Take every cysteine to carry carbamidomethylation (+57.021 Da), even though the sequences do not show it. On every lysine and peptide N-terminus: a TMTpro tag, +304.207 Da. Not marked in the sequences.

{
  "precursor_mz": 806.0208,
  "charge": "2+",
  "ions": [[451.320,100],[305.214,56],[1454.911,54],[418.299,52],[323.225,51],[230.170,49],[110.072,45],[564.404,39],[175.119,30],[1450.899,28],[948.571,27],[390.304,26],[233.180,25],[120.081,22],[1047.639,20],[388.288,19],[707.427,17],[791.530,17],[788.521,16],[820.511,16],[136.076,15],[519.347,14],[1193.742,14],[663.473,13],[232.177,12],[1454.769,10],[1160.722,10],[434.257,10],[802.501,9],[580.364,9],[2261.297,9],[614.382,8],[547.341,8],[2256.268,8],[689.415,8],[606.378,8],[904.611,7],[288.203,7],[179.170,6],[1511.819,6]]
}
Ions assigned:
451.32,y1
564.40,y2
663.47,y3
791.53,y4
904.61,y5
1193.74,y8
418.30,b1
519.35,b2
606.38,b3
707.43,b4
820.51,b5
948.57,b6
1047.64,b7
1160.72,b8
689.42,b4-H2O
802.50,b5-H2O
390.30,a1
305.21,intact tag
Proposed peptide: ITSTIQVLK (99%)
Mods: only the fixed ones
Formula: C61[13C]14H133N13[15N]4O20
Protein's organism: Python bivittatus
Observed mass: 1610.027 Da
Stretches of unproven order: none

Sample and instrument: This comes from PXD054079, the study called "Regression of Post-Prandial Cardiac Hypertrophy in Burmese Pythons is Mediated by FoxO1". Taxonomy: Python bivittatus. Experimental condition: material: heart ventricle tissue; mixed: pooled feeding timepoints (TMT multiplex). Digestion enzyme: trypsin. Mass spectrometer: Q Exactive HF-X. Charge deconvolution was applied to those fragments whose charge was readable.